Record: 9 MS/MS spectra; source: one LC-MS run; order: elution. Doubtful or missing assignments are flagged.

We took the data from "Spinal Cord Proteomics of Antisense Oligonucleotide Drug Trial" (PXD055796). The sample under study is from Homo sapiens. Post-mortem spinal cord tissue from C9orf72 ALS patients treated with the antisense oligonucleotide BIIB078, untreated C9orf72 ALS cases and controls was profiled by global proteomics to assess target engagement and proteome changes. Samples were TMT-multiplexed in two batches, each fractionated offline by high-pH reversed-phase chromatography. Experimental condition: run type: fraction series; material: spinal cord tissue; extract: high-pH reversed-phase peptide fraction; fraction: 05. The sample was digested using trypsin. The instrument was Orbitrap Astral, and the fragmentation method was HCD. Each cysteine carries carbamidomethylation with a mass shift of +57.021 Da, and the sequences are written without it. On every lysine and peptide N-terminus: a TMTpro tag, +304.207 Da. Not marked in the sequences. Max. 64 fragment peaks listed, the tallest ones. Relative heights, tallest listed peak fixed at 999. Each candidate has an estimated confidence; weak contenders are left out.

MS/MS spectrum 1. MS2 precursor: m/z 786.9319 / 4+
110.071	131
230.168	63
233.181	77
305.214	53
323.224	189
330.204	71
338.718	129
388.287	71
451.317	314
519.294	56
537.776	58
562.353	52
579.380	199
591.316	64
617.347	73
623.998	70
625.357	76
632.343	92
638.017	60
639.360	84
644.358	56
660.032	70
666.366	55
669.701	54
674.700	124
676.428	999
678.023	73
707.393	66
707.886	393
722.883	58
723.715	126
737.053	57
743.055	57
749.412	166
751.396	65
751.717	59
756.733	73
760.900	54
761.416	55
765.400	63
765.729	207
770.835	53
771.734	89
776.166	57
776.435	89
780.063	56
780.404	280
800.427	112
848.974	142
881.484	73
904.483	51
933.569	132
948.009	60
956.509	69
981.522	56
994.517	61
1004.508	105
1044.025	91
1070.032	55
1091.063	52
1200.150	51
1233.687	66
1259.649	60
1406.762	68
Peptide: GSGKDSHHPAR(cit)TAHYGSLPQK
P(correct): 35%
Alternative assignments: none close
Observed mass: 3143.698 Da
Marked peaks:
110.071	131	immonium H
230.168	63	?
233.181	77	?
305.214	53	intact tag
323.224	189	?
330.204	71	y3-NH3²⁺
338.718	129	y3²⁺
388.287	71	?
451.317	314	y1
519.294	56	?
537.776	58	?
562.353	52	y2-NH3
579.380	199	y2
591.316	64	?
617.347	73	y8²⁺
623.998	70	?
625.357	76	?
632.343	92	?
638.017	60	b13³⁺
639.360	84	b7²⁺
644.358	56	y9-NH3²⁺
660.032	70	?
666.366	55	?
669.701	54	?
674.700	124	?
676.428	999	y3
678.023	73	?
707.393	66	?
707.886	393	b8²⁺
722.883	58	?
723.715	126	?
737.053	57	?
743.055	57	?
749.412	166	?
751.396	65	?
751.717	59	?
756.733	73	?
760.900	54	?
761.416	55	?
765.400	63	?
765.729	207	?
770.835	53	?
771.734	89	?
776.166	57	?
776.435	89	?
780.063	56	?
780.404	280	?
800.427	112	?
848.974	142	?
881.484	73	?
904.483	51	?
933.569	132	y6
948.009	60	b13-NH3²⁺
956.509	69	b13²⁺
981.522	56	?
994.517	61	y15-NH3²⁺
1004.508	105	?
1044.025	91	?
1070.032	55	?
1091.063	52	?
1200.150	51	?
1233.687	66	y8
1259.649	60	?
1406.762	68	?

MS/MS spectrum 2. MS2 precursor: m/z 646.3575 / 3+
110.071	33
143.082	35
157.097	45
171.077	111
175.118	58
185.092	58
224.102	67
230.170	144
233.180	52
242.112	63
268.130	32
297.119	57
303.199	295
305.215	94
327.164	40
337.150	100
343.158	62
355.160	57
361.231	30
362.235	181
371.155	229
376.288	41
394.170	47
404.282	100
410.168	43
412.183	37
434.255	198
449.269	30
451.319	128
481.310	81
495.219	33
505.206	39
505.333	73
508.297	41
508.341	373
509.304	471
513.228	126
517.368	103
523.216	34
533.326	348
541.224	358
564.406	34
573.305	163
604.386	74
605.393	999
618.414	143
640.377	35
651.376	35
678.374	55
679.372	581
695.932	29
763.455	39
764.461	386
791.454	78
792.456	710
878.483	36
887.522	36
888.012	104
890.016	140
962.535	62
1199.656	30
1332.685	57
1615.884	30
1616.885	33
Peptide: GFP(ox)GLP(ox)GPSGEPGK
P(correct): 75%
Alternative assignments: none close
Observed mass: 1936.051 Da
Marked peaks:
110.071	33	?
143.082	35	int P(ox)G-CO
157.097	45	int PS-CO
171.077	111	int P(ox)G
175.118	58	?
185.092	58	int PS
224.102	67	int GPS-H2O
230.170	144	?
233.180	52	?
242.112	63	int GPS
268.130	32	int P(ox)GP
297.119	57	?
303.199	295	y3²⁺
305.215	94	intact tag
327.164	40	?
337.150	100	?
343.158	62	?
355.160	57	int P(ox)GPS
361.231	30	?
362.235	181	b1
371.155	229	int PSGE
376.288	41	?
394.170	47	?
404.282	100	?
410.168	43	?
412.183	37	int P(ox)GPSG
434.255	198	?
449.269	30	?
451.319	128	y1
481.310	81	a2
495.219	33	?
505.206	39	?
505.333	73	?
508.297	41	?
508.341	373	y2
509.304	471	b2
513.228	126	?
517.368	103	?
523.216	34	?
533.326	348	?
541.224	358	int P(ox)GPSGE
564.406	34	?
573.305	163	y9²⁺
604.386	74	?
605.393	999	y3
618.414	143	?
640.377	35	?
651.376	35	a4
678.374	55	?
679.372	581	b4
695.932	29	?
763.455	39	?
764.461	386	a5
791.454	78	y5
792.456	710	b5
878.483	36	y6
887.522	36	?
888.012	104	?
890.016	140	?
962.535	62	b7
1199.656	30	?
1332.685	57	b11
1615.884	30	?
1616.885	33	?

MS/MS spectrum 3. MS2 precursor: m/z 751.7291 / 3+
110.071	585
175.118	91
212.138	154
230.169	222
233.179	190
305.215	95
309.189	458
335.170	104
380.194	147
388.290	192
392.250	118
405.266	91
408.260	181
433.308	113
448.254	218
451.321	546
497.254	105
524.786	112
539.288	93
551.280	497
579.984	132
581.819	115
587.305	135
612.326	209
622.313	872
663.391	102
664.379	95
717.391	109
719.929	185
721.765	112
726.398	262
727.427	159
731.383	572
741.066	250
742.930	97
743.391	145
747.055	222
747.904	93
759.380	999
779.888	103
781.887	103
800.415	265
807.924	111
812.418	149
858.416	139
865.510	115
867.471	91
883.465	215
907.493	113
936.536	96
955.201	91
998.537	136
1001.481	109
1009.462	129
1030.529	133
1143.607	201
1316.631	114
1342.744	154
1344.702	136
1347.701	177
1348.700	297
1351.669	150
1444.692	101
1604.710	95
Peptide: MDAHPPRLFACSN(deam)K
P(correct): 60%
Alternative assignments: MDAHPPRLFACSNK as its M+1 isotope, 30%
The extra dalton could be deamidation or an isotope peak.
Observed mass: 2252.165 Da
Marked peaks (first sequence):
110.071	585	immonium H
175.118	91	?
212.138	154	?
230.169	222	?
233.179	190	?
305.215	95	intact tag
309.189	458	?
335.170	104	?
380.194	147	b4²⁺
388.290	192	?
392.250	118	?
405.266	91	?
408.260	181	a1
433.308	113	y1-H2O
448.254	218	?
451.321	546	y1
497.254	105	?
524.786	112	?
539.288	93	?
551.280	497	b2
579.984	132	?
581.819	115	?
587.305	135	?
612.326	209	?
622.313	872	b3
663.391	102	?
664.379	95	?
717.391	109	?
719.929	185	?
721.765	112	?
726.398	262	?
727.427	159	?
731.383	572	a4
741.066	250	?
742.930	97	?
743.391	145	?
747.055	222	?
747.904	93	y10²⁺
759.380	999	b4
779.888	103	?
781.887	103	?
800.415	265	?
807.924	111	y11-NH3²⁺
812.418	149	?
858.416	139	?
865.510	115	?
867.471	91	?
883.465	215	?
907.493	113	?
936.536	96	?
955.201	91	?
998.537	136	?
1001.481	109	?
1009.462	129	?
1030.529	133	?
1143.607	201	?
1316.631	114	?
1342.744	154	?
1344.702	136	?
1347.701	177	?
1348.700	297	?
1351.669	150	?
1444.692	101	?
1604.710	95	?

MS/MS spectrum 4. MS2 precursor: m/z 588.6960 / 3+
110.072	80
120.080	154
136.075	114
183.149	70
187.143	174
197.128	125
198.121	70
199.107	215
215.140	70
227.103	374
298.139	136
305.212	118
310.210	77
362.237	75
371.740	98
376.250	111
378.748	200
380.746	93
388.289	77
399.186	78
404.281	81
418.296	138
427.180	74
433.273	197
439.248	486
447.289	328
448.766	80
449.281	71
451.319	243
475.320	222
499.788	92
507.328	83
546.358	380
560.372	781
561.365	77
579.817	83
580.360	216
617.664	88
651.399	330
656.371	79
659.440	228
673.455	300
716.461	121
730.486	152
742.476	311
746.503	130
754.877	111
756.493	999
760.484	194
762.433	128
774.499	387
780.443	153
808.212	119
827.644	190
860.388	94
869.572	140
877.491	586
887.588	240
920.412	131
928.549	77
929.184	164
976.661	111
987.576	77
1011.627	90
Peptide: AALLTIPEAEK
P(correct): 99%
Alternative assignments: none close
PTMs: only the fixed ones; Intensity explained: 58%; Bond coverage: 10 of 10; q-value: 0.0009; Protein match: Cullin-associated NEDD8-dissociated protein 1 (CAND1, Q86VP6); Observed mass: 1763.066 Da; Order not fixed by the main ion series: none
Marked peaks:
110.072	80	?
120.080	154	?
136.075	114	?
183.149	70	?
187.143	174	int LT-CO
197.128	125	int LT-H2O
198.121	70	?
199.107	215	int PE-CO
215.140	70	int LT
227.103	374	int PE
298.139	136	int PEA
305.212	118	intact tag
310.210	77	?
362.237	75	?
371.740	98	?
376.250	111	b1
378.748	200	?
380.746	93	?
388.289	77	?
399.186	78	?
404.281	81	?
418.296	138	?
427.180	74	int PEAE
433.273	197	?
439.248	486	y5²⁺
447.289	328	b2
448.766	80	?
449.281	71	?
451.319	243	y1
475.320	222	?
499.788	92	?
507.328	83	?
546.358	380	?
560.372	781	b3
561.365	77	?
579.817	83	?
580.360	216	y2
617.664	88	?
651.399	330	y3
656.371	79	?
659.440	228	?
673.455	300	b4
716.461	121	?
730.486	152	?
742.476	311	?
746.503	130	a5
754.877	111	?
756.493	999	b5-H2O
760.484	194	?
762.433	128	y4-H2O
774.499	387	b5
780.443	153	y4
808.212	119	?
827.644	190	?
860.388	94	?
869.572	140	b6-H2O
877.491	586	y5
887.588	240	b6
920.412	131	?
928.549	77	?
929.184	164	?
976.661	111	?
987.576	77	?
1011.627	90	?

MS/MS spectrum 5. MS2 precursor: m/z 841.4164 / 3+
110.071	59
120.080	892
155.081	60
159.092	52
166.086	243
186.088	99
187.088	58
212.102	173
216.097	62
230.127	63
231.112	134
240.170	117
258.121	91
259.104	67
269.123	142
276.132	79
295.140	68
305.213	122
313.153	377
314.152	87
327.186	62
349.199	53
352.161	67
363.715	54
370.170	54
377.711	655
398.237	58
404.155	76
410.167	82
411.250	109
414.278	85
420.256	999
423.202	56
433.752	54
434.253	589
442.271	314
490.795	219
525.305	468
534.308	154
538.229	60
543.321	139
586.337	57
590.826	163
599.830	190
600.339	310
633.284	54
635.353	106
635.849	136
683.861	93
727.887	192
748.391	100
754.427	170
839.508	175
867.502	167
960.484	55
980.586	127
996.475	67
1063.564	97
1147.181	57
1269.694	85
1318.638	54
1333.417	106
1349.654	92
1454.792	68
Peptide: HTGPGILSMANAGPNTNGSQFF
P(correct): 99%
Alternative assignments: none close
PTMs: only the fixed ones; Intensity explained: 71%; Bond coverage: 13 of 21; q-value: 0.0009; Protein match: Peptidyl-prolyl cis-trans isomerase A (PPIA, P62937); Observed mass: 2521.227 Da; Order not fixed by the main ion series: N11-A12, G13-Q20
Marked peaks:
110.071	59	immonium H
120.080	892	immonium F
155.081	60	int GP
159.092	52	?
166.086	243	y1
186.088	99	int AN
187.088	58	?
212.102	173	int PN
216.097	62	int NT
230.127	63	?
231.112	134	?
240.170	117	?
258.121	91	?
259.104	67	int NGS
269.123	142	int GPN
276.132	79	int QF
295.140	68	?
305.213	122	intact tag
313.153	377	y2
314.152	87	?
327.186	62	?
349.199	53	b4²⁺
352.161	67	?
363.715	54	?
370.170	54	int GPNT
377.711	655	b5²⁺
398.237	58	?
404.155	76	?
410.167	82	?
411.250	109	?
414.278	85	a1
420.256	999	?
423.202	56	y3-H2O
433.752	54	?
434.253	589	b6²⁺
442.271	314	b1
490.795	219	b7²⁺
525.305	468	b2-H2O
534.308	154	b8²⁺
538.229	60	?
543.321	139	b2
586.337	57	?
590.826	163	b9-H2O²⁺
599.830	190	b9²⁺
600.339	310	b3
633.284	54	?
635.353	106	b10²⁺
635.849	136	b10²⁺+i
683.861	93	b11-NH3²⁺
727.887	192	b12²⁺
748.391	100	?
754.427	170	b5
839.508	175	a6
867.502	167	b6
960.484	55	b17-H2O²⁺
980.586	127	b7
996.475	67	?
1063.564	97	?
1147.181	57	?
1269.694	85	b10
1318.638	54	?
1333.417	106	?
1349.654	92	?
1454.792	68	b12

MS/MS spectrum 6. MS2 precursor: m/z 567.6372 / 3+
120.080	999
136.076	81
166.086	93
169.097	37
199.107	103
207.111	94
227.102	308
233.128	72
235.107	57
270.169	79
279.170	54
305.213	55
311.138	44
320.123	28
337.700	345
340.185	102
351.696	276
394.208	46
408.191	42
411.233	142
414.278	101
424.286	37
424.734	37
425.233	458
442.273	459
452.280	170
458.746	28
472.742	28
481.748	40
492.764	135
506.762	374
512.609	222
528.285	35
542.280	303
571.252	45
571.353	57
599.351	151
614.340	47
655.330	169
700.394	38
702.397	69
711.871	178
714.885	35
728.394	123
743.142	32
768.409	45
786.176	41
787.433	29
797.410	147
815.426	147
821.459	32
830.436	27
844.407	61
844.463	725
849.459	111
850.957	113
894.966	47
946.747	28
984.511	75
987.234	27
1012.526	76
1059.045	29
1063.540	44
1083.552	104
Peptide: HPYFYAPELLF
P(correct): 99%
Alternative assignments: none close
PTMs: only the fixed ones; Intensity explained: 61%; Bond coverage: 9 of 10; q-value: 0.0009; Protein match: Albumin (ALB, P02768); Observed mass: 1699.890 Da; Order not fixed by the main ion series: P7-E8
Marked peaks:
120.080	999	immonium F
136.076	81	immonium Y
166.086	93	y1
169.097	37	int AP
199.107	103	int PE-CO
207.111	94	int YA-CO
227.102	308	int PE
233.128	72	?
235.107	57	int YA
270.169	79	b2²⁺
279.170	54	y2
305.213	55	intact tag
311.138	44	int YF
320.123	28	?
337.700	345	?
340.185	102	int PEL
351.696	276	b3²⁺
394.208	46	?
408.191	42	int PYF
411.233	142	?
414.278	101	a1
424.286	37	?
424.734	37	?
425.233	458	b4²⁺
442.273	459	b1
452.280	170	?
458.746	28	?
472.742	28	?
481.748	40	?
492.764	135	?
506.762	374	b5²⁺
512.609	222	?
528.285	35	?
542.280	303	b6²⁺
571.252	45	int PYFY
571.353	57	?
599.351	151	?
614.340	47	?
655.330	169	b8²⁺
700.394	38	?
702.397	69	b3
711.871	178	b9²⁺
714.885	35	?
728.394	123	?
743.142	32	?
768.409	45	b10²⁺
786.176	41	?
787.433	29	?
797.410	147	?
815.426	147	?
821.459	32	a4
830.436	27	?
844.407	61	?
844.463	725	?
849.459	111	b4
850.957	113	p²⁺
894.966	47	?
946.747	28	?
984.511	75	?
987.234	27	?
1012.526	76	b5
1059.045	29	?
1063.540	44	?
1083.552	104	b6

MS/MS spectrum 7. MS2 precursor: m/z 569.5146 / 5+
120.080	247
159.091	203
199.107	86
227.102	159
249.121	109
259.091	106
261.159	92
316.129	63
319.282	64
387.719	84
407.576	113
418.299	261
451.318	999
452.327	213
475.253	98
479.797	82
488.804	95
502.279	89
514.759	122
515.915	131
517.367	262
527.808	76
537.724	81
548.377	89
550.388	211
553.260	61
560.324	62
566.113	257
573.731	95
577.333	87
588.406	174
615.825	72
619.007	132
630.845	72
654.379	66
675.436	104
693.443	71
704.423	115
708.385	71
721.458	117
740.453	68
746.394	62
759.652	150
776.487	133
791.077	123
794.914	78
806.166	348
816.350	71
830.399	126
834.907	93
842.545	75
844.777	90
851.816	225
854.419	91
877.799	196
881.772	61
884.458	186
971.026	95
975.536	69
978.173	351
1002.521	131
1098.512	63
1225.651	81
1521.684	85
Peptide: IVASTLSNPELFEEWTGNVK as its M+1 isotope
P(correct): 90%
Alternative assignments: none close
PTMs: only the fixed ones; Intensity explained: 32%; Bond coverage: 8 of 19; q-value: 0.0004; Protein match: Aspartate aminotransferase, cytoplasmic (GOT1, P17174); Observed mass: 2842.537 Da (M+1 peak); Order not fixed by the main ion series: L6-T16, G17-N18
Marked peaks:
120.080	247	immonium F
159.091	203	immonium W
199.107	86	?
227.102	159	?
249.121	109	?
259.091	106	?
261.159	92	?
316.129	63	?
319.282	64	?
387.719	84	?
407.576	113	?
418.299	261	b1
451.318	999	y1
452.327	213	?
475.253	98	?
479.797	82	?
488.804	95	?
502.279	89	?
514.759	122	?
515.915	131	?
517.367	262	b2
527.808	76	?
537.724	81	?
548.377	89	?
550.388	211	y2
553.260	61	?
560.324	62	?
566.113	257	?
573.731	95	?
577.333	87	?
588.406	174	b3
615.825	72	?
619.007	132	?
630.845	72	?
654.379	66	?
675.436	104	b4
693.443	71	?
704.423	115	y4-NH3
708.385	71	?
721.458	117	y4
740.453	68	?
746.394	62	?
759.652	150	?
776.487	133	b5
791.077	123	?
794.914	78	?
806.166	348	?
816.350	71	?
830.399	126	?
834.907	93	?
842.545	75	?
844.777	90	?
851.816	225	?
854.419	91	?
877.799	196	?
881.772	61	?
884.458	186	?
971.026	95	?
975.536	69	?
978.173	351	?
1002.521	131	?
1098.512	63	?
1225.651	81	?
1521.684	85	?

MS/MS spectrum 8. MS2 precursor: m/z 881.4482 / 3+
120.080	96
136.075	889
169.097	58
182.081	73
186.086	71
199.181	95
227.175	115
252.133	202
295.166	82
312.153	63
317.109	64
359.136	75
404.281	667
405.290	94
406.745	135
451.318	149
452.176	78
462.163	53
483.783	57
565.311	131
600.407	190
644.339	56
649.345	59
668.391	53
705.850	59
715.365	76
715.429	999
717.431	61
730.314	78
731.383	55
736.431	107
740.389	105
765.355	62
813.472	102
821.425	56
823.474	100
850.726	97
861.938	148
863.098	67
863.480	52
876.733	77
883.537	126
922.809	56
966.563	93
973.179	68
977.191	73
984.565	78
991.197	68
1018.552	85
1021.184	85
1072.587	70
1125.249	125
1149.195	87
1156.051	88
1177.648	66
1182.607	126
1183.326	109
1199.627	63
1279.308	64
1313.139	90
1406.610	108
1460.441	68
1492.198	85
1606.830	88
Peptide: VPVDPATYGQFYGGDSYIILY
P(correct): 90%
Alternative assignments: none close
PTMs: only the fixed ones; Intensity explained: 46%; Bond coverage: 6 of 20; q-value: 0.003; Observed mass: 2641.323 Da; Order not fixed by the main ion series: P2-V3, P5-T7, Y8-I19
Marked peaks:
120.080	96	immonium F
136.075	889	immonium Y
169.097	58	int PA
182.081	73	y1
186.086	71	int GQ
199.181	95	int II-CO
227.175	115	int II
252.133	202	?
295.166	82	y2
312.153	63	int PVD
317.109	64	int GGDS
359.136	75	?
404.281	667	b1
405.290	94	?
406.745	135	?
451.318	149	?
452.176	78	?
462.163	53	?
483.783	57	?
565.311	131	?
600.407	190	b3
644.339	56	?
649.345	59	?
668.391	53	?
705.850	59	?
715.365	76	?
715.429	999	b4
717.431	61	?
730.314	78	?
731.383	55	?
736.431	107	?
740.389	105	?
765.355	62	?
813.472	102	?
821.425	56	?
823.474	100	?
850.726	97	?
861.938	148	?
863.098	67	?
863.480	52	?
876.733	77	?
883.537	126	?
922.809	56	?
966.563	93	b7-H2O
973.179	68	?
977.191	73	?
984.565	78	b7
991.197	68	?
1018.552	85	?
1021.184	85	?
1072.587	70	?
1125.249	125	?
1149.195	87	?
1156.051	88	?
1177.648	66	?
1182.607	126	?
1183.326	109	?
1199.627	63	?
1279.308	64	?
1313.139	90	?
1406.610	108	?
1460.441	68	?
1492.198	85	?
1606.830	88	?

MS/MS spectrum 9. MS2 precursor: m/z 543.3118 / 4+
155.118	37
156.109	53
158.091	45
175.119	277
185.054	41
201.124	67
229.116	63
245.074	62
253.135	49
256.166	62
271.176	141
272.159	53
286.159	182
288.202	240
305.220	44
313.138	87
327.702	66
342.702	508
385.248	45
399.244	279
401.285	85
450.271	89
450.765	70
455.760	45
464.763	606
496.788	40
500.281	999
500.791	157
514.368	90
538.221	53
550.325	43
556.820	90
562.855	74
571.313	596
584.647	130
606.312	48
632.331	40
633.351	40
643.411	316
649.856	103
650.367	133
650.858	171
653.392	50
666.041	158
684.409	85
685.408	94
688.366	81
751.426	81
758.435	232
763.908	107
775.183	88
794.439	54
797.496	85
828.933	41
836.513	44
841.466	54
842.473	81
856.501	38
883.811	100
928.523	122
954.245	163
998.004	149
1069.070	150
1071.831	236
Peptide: EHLLMALADLDELLIR as its M+1 isotope
P(correct): 99%
Alternative assignments: none close
PTMs: only the fixed ones; Intensity explained: 61%; Bond coverage: 13 of 15; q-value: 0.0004; Protein match: Basement membrane-specific heparan sulfate proteoglycan core protein (HSPG2, P98160); Observed mass: 2169.218 Da (M+1 peak); Order not fixed by the main ion series: E1-H2, A8-D9
Marked peaks:
155.118	37	?
156.109	53	?
158.091	45	y1-NH3
175.119	277	y1
185.054	41	?
201.124	67	int DL-CO
229.116	63	int DL
245.074	62	int DE
253.135	49	?
256.166	62	int ALA
271.176	141	y2-NH3
272.159	53	?
286.159	182	b2²⁺
288.202	240	y2
305.220	44	?
313.138	87	?
327.702	66	?
342.702	508	b3²⁺
385.248	45	?
399.244	279	b4²⁺
401.285	85	y3
450.271	89	?
450.765	70	?
455.760	45	b5-H2O²⁺
464.763	606	b5²⁺
496.788	40	?
500.281	999	b6²⁺
500.791	157	?
514.368	90	y4
538.221	53	?
550.325	43	?
556.820	90	b7²⁺
562.855	74	?
571.313	596	b2
584.647	130	?
606.312	48	?
632.331	40	?
633.351	40	?
643.411	316	y5
649.856	103	b9²⁺
650.367	133	?
650.858	171	?
653.392	50	?
666.041	158	?
684.409	85	?
685.408	94	?
688.366	81	?
751.426	81	?
758.435	232	y6
763.908	107	b11²⁺
775.183	88	?
794.439	54	?
797.496	85	?
828.933	41	?
836.513	44	?
841.466	54	?
842.473	81	?
856.501	38	?
883.811	100	?
928.523	122	b5
954.245	163	?
998.004	149	?
1069.070	150	?
1071.831	236	?